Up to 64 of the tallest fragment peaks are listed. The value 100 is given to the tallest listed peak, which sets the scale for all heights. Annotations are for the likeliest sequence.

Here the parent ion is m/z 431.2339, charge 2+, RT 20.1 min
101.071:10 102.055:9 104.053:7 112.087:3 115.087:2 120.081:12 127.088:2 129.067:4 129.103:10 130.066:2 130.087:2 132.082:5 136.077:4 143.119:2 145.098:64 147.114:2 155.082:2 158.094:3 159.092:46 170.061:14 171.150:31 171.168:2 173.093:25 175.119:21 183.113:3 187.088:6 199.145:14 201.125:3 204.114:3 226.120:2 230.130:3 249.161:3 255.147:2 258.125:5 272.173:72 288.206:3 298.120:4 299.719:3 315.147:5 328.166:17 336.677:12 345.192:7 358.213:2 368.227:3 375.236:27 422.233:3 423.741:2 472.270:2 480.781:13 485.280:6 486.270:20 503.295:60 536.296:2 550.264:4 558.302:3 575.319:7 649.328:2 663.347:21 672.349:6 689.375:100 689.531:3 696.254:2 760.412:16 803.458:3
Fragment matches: [(175.119, "y1 +R"), (288.206, "y2 +L"), (375.236, "y3 +S"), (503.295, "y4 +Q"), (689.375, "y5 +W"), (345.192, "y5++"), (760.412, "y6 +A"), (173.093, "b2 +TA"), (158.094, "y1-NH3"), (358.213, "y3-NH3"), (485.280, "y4-H2O"), (486.270, "y4-NH3"), (672.349, "y5-NH3"), (336.677, "y5-NH3++"), (155.082, "b2-H2O"), (145.098, "a2"), (422.233, "precursor-H2O++"), (183.113, "internal SL-H2O"), (201.125, "internal SL"), (230.130, "internal AW-CO"), (258.125, "internal AW"), (315.147, "internal WQ"), (101.071, "Q immonium"), (112.087, "R-NH3 immonium"), (159.092, "W immonium")]
Best candidate: TAWQSLR (firm, 99%)
Modifications: none; Precursor error: +3.2 ppm; Matched intensity: 60%; Bonds covered: 6 of 6; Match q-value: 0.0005; Protein match: NADH-quinone oxidoreductase subunit F (SAMN02745219_01617, A0A1M6G3T9); Measured neutral mass: 860.453 Da; Residues the ladder does not order: none

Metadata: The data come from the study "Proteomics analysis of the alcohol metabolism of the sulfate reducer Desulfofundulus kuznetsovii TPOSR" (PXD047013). Biological source: Desulfofundulus sp. TPOSR. Experimental condition: strain: TPOSR (DSM 110707); genome: GCF_011393055.1; material: cells; treatment: lactate (20 mM) as electron donor; time: mid-exponential phase. Proteins were subjected to digestion with trypsin. Fragmentation: HCD; instrument: Orbitrap Exploris 480.